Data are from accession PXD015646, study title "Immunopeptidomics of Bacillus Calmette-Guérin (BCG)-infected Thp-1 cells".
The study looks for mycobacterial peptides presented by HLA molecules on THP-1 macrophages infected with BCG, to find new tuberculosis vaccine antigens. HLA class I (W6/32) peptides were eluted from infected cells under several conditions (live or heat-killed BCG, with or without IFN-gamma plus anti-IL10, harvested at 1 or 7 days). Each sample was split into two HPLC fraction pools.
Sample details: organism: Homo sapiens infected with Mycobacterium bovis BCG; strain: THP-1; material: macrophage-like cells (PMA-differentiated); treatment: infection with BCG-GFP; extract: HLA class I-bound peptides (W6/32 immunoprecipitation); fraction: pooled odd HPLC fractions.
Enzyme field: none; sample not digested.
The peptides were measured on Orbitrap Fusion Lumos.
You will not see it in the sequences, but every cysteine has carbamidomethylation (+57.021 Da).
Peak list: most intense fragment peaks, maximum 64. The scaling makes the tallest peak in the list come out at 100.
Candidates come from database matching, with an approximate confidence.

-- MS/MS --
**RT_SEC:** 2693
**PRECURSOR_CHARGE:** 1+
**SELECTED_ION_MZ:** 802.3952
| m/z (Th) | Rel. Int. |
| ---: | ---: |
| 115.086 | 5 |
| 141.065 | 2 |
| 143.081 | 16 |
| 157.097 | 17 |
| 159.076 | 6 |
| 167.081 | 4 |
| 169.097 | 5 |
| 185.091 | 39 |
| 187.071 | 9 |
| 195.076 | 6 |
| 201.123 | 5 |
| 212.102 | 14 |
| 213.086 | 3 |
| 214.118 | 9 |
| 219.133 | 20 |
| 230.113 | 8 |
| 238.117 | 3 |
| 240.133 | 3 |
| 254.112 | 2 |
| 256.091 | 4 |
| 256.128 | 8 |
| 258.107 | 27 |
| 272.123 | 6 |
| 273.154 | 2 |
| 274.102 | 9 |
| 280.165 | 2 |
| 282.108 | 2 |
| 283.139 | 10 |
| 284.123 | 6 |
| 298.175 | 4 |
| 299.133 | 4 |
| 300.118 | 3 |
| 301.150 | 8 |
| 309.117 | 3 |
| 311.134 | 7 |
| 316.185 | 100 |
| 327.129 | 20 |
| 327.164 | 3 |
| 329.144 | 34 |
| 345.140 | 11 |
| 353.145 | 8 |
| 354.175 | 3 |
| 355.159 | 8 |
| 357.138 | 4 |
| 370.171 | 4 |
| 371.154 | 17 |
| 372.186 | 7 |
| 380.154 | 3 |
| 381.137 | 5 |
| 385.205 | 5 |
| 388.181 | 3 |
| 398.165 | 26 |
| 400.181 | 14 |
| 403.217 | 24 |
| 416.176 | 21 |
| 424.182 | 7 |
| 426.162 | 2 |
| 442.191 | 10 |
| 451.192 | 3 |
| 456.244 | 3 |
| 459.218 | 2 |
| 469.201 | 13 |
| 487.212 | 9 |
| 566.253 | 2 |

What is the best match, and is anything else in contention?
{"AAADASPSL": "99%"}

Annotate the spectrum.
219.133 [y2 +SL], 316.185 [y3 +P], 403.217 [y4 +S], 143.081 [b2 +AA], 214.118 [b3 +A], 329.144 [b4 +D], 400.181 [b5 +A], 487.212 [b6 +S], 201.123 [y2-H2O], 298.175 [y3-H2O], 385.205 [y4-H2O], 456.244 [y5-H2O], 311.134 [b4-H2O], 469.201 [b6-H2O], 566.253 [b7-H2O], 115.086 [a2], 301.150 [a4], 372.186 [a5], 459.218 [a6], 141.065 [internal AS-H2O], 157.097 [internal SP-CO], 159.076 [internal AS], 167.081 [internal SP-H2O], 185.091 [internal SP], 187.071 [internal AD], 238.117 [internal ASP-H2O], 254.112 [internal SPS-H2O], 256.091 [internal DAS-H2O], 256.128 [internal ASP], 258.107 [internal AAD], 272.123 [internal SPS], 274.102 [internal DAS], 345.140 [internal ADAS], 371.154 [internal DASP]

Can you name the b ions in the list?
b2, b3, b4, b5 and b6.

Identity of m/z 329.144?
It is b4 at m/z 329.144: the first 4 residues (AAAD), charge 1+.

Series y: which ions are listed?
y2, y3 and y4.